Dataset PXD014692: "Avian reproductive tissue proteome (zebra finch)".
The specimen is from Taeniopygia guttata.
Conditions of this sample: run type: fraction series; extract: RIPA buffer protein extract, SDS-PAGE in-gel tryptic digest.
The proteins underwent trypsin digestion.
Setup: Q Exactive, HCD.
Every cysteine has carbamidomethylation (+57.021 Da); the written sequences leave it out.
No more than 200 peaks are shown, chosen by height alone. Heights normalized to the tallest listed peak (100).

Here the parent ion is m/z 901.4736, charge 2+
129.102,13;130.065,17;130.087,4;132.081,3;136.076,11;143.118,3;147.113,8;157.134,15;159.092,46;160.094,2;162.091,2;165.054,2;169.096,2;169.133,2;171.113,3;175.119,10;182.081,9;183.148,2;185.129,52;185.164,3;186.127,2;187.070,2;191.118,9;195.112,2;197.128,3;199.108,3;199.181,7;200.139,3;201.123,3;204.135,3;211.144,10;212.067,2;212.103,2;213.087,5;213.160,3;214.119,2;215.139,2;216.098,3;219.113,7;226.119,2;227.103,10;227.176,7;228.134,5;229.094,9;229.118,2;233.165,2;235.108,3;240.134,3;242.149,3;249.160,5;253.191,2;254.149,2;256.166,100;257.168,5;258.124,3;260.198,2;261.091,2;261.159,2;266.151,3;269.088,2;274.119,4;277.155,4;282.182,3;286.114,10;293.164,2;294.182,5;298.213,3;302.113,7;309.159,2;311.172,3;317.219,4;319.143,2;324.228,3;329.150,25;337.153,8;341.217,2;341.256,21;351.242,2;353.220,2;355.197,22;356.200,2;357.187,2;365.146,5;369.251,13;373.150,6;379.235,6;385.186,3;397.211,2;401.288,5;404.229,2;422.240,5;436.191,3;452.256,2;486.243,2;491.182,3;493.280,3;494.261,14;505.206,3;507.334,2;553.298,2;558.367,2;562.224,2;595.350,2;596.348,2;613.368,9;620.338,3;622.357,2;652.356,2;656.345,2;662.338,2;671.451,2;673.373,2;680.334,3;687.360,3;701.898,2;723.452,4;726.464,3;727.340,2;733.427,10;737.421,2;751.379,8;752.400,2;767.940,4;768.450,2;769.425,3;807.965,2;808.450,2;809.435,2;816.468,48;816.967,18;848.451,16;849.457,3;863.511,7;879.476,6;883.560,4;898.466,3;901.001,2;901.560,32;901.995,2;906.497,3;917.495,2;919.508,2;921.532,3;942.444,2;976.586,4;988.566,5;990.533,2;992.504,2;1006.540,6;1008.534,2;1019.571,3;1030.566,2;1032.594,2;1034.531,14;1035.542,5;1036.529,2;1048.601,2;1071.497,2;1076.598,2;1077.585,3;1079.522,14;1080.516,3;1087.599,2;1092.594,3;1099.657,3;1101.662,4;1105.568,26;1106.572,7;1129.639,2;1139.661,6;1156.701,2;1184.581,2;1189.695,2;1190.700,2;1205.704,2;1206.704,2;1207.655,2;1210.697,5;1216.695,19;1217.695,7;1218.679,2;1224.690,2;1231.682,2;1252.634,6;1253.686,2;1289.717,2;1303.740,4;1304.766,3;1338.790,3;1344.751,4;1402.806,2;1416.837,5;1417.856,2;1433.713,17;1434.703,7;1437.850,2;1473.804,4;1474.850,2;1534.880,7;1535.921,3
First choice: LAALPEKPPAIDWAFY (99%)
Modifications: none
Calculated monoisotopic mass: 1800.9451 Da
Error: -6.9 ppm
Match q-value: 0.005
Order not shown by the fragments: L1-A2, P5-E6, P8-I11
Labelled peaks: y1 = 182.08; y2 = 329.15; y9 = 1079.52; y12 = 1433.71; b2 = 185.13; b3 = 256.17; b4 = 369.25; b6 = 595.35; b11 = 1101.66; b12 = 1216.70; b13 2+ = 701.90; b14 = 1473.80; b4-H2O = 351.24; a2 = 157.13; a4 = 341.26; PPA internal = 266.15; ALP internal = 282.18; AALP internal = 353.22; PEK internal = 355.20; DWA internal = 373.15; PPAI internal = 379.24; PAID internal = 397.21; PPAID internal = 494.26; PEKPPA internal = 620.34; immonium Y = 136.08; immonium W = 159.09; immonium W iso1 = 160.09; b3 iso1 = 257.17; PEK internal iso1 = 356.20; y9 iso1 = 1080.52; b12 iso1 = 1217.70